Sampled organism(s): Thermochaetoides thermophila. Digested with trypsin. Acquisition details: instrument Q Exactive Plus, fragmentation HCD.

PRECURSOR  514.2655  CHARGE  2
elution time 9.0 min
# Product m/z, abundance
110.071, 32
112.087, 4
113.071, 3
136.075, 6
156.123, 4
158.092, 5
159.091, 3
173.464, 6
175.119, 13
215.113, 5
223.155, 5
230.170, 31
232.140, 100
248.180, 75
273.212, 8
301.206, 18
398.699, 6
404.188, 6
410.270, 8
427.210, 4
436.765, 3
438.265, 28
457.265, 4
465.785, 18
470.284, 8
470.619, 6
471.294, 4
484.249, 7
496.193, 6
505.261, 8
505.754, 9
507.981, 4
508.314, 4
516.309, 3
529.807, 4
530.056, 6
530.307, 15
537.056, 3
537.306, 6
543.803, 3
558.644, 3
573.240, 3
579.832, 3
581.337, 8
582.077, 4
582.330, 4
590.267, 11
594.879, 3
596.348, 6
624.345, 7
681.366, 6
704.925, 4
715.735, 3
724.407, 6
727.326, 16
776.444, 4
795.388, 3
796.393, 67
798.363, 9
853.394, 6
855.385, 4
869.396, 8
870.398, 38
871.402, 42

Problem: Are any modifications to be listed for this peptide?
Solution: Modified: yes (a TMT 6/10/11-plex tag on the N-terminus).

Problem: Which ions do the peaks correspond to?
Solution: 175.119 = y1 +R | 232.140 = y2 +G | 404.188 = y4 +GD | 590.267 = y5 +W | 727.326 = y6 +H | 301.206 = b1 +(+229.16)-A | 438.265 = b2 +H | 624.345 = b3 +W | 681.366 = b4 +G | 796.393 = b5 +D | 398.699 = b5^2 | 427.210 = b6^2 +G | 158.092 = y1-NH3 | 215.113 = y2-NH3 | 573.240 = y5-NH3 | 273.212 = a1 | 410.270 = a2 | 596.348 = a3 | 505.261 = precursor-H2O^2 | 505.754 = precursor-NH3^2 | 496.193 = HWGD internal | 110.071 = imm. H | 112.087 = imm. R-NH3 | 159.091 = imm. W | 230.170 = tag ion

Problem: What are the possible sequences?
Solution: (+229.16)-AHWGDGR
ID confidence: secure

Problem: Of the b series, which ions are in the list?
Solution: b1, b2, b3, b4, b5 and b6.